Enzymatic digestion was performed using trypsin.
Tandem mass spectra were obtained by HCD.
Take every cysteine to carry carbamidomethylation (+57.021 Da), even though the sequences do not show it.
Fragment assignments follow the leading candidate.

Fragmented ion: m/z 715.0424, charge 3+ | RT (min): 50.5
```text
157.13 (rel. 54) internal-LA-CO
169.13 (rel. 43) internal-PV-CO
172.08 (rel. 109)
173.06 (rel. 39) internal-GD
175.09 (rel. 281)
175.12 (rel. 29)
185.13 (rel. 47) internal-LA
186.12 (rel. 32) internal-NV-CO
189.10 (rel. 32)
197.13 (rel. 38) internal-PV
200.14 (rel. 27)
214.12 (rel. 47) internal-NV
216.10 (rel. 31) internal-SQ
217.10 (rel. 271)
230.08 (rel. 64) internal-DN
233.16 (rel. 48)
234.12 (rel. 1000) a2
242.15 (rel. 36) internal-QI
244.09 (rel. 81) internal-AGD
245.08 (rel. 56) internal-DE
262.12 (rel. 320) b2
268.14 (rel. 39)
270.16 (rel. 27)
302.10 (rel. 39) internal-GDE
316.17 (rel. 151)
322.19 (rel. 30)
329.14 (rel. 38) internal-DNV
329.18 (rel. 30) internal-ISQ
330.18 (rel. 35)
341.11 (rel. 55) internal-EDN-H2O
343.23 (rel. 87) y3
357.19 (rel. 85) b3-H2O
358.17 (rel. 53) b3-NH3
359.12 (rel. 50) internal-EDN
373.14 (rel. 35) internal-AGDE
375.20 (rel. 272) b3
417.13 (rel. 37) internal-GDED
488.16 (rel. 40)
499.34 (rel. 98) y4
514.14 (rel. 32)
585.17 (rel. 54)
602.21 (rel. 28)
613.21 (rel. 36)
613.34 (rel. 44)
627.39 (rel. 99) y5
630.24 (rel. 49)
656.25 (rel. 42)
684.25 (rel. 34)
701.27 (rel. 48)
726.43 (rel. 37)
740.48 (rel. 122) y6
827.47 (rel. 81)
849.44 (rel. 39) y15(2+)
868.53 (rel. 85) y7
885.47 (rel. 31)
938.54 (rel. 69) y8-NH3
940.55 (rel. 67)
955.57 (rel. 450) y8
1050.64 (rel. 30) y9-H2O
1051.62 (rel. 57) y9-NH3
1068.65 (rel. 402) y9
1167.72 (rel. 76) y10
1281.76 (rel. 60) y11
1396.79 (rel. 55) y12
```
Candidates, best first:
- NFLAGDEDNVISQIQRPVK: 0.99
PTMs: none
Chemical formula: C93H151N27O31
Calculated monoisotopic mass: 2142.1069 Da
Intensity explained: 72%
Bonds covered: 13 of 18
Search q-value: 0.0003
Observed mass: 2142.105 Da
Order taken from the database: N1-F2, G5-E7, P17-K19